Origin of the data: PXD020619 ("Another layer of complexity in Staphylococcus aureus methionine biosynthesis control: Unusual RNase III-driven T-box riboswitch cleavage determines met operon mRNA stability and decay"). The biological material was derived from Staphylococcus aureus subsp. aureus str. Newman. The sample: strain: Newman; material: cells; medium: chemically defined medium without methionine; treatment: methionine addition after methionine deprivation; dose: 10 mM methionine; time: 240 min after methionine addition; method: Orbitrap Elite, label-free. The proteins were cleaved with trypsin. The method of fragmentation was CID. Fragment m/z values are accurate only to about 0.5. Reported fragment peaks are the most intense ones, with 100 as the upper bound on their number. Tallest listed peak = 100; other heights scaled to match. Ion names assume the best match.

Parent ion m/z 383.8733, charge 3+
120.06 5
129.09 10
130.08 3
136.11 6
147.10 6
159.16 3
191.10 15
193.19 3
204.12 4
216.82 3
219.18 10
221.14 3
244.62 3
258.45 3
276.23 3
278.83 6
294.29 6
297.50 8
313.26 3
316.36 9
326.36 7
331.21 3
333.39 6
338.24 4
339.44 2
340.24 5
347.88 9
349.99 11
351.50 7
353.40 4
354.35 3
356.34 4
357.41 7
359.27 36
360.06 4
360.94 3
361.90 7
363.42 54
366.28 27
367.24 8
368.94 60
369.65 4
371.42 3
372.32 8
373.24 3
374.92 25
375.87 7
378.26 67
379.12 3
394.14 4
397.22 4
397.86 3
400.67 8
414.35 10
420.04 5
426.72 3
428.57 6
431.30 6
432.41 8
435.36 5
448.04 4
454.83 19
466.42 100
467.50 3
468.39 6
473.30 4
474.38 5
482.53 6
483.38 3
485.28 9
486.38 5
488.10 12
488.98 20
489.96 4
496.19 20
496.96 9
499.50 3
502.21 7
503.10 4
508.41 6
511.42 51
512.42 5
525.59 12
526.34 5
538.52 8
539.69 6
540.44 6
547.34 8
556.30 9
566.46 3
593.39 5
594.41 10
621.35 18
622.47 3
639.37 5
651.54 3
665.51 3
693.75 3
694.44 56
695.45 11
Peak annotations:
| m/z | ion |
|---|---|
| 120.06 | Imm-F |
| 129.09 | y1-H2O |
| 136.11 | Imm-Y |
| 147.10 | y1 |
| 294.29 | y2 |
| 368.94 | y6(2+) |
| 378.26 | prec-H2O(3+) |
| 414.35 | b3 |
| 431.30 | y3 |
| 454.83 | y7(2+) |
| 485.28 | b4 |
| 511.42 | y8(2+) |
| 556.30 | b5 |
| 594.41 | y4 |
Call: KLD[Carbamidomethyl]AAYHFK
Confidence in the match: leaning, 70%
Alternatives: other (doubtful, 30%)
Observed mass: 1148.598 Da